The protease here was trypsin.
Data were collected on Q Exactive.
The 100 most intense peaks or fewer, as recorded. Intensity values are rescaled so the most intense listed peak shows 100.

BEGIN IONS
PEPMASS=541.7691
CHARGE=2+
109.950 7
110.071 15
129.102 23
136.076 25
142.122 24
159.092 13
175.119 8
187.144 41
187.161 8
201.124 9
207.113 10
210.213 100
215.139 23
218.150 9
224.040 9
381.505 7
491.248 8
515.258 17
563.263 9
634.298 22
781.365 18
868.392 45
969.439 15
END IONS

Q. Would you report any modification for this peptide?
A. Modifications to report: none.

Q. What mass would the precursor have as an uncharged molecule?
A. By the relation M = (m/z − 1.00728) × 2, M is 1081.524 Da.

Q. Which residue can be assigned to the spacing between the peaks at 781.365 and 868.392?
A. Delta = 87.027; match: serine (S) (residue mass 87.032).

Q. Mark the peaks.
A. y1 +R at 175.119, y4 +EQM at 563.263, y5 +A at 634.298, y6 +F at 781.365, y7 +S at 868.392, y8 +T at 969.439, b2 +IT at 215.139, a2 at 187.144

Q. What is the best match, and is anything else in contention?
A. ITSFAEQMR (0.99)

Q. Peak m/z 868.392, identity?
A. m/z 868.392, ion y7, the last 7 residues (SFAEQMR), charge 1+.

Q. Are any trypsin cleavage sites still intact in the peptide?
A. Zero missed sites.

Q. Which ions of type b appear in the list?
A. b2.